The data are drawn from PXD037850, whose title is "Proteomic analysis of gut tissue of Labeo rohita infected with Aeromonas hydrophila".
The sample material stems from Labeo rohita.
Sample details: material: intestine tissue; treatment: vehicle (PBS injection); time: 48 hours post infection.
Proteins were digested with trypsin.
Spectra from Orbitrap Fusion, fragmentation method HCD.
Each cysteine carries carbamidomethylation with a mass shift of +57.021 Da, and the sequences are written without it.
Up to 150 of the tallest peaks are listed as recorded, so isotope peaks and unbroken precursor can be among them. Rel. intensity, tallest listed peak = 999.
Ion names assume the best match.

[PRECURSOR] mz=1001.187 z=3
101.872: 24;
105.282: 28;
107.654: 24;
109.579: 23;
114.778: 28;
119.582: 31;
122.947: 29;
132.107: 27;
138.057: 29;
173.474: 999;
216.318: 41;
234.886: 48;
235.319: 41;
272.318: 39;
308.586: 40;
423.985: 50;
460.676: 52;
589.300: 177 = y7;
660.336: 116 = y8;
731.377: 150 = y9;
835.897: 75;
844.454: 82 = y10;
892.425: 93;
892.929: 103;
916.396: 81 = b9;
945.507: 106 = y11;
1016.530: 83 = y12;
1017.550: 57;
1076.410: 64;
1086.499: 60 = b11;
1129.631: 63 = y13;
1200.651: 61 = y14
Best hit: IASSNDDNVAVSTLEATLALATLAAGAGGATR
Match confidence: 90%
Molecular formula: C125H213N37O48
Explained intensity: 34%
Backbone bonds with an ion: 10 of 31
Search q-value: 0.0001
Observed mass: 3000.539 Da